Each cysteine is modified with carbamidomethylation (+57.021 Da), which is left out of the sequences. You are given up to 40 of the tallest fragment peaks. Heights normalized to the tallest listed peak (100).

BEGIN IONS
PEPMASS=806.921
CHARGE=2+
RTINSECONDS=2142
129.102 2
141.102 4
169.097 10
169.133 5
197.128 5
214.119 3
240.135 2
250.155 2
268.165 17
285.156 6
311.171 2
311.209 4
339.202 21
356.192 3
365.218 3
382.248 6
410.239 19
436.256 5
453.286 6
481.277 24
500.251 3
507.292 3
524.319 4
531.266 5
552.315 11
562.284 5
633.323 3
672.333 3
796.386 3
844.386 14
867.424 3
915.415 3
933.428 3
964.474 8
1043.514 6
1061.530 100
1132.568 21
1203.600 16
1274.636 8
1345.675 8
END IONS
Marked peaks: 562.284 (y6) | 633.323 (y7) | 796.386 (y8) | 867.424 (y9) | 964.474 (y10) | 1061.530 (y11) | 531.266 (y11^2+) | 1132.568 (y12) | 1203.600 (y13) | 1274.636 (y14) | 1345.675 (y15) | 169.097 (b2) | 268.165 (b3) | 339.202 (b4) | 410.239 (b5) | 481.277 (b6) | 552.315 (b7) | 129.102 (y1-H2O) | 1043.514 (y11-H2O) | 250.155 (b3-H2O) | 141.102 (a2) | 311.209 (a4) | 524.319 (a7) | 169.133 (internal PV-CO) | 197.128 (internal PV) | 214.119 (internal AAA) | 240.135 (internal AAP) | 285.156 (internal AAAA) | 311.171 (internal AAAP) | 500.251 (internal PPAYA)
Proposed peptide: APVAAAAPPAYATAGDAK 99%
Modified residues: none | Bond coverage: 11 of 17 | From protein: PH domain-containing protein (SMACR_06313, A0A8S9A2Y7) | Protein positions: 475-492 | Species: Sordaria macrospora | Stretches of unproven order: A1-P2, T13-K18

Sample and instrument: The origin of the sample is Sordaria macrospora. Sample conditions: strain: R19027 (wild type); genotype: wild type; genome: PRJNA391581; material: mycelium; time: 7 days; medium: BMM liquid medium; method: trypsin digestion, pH 8. The digest was prepared with trypsin.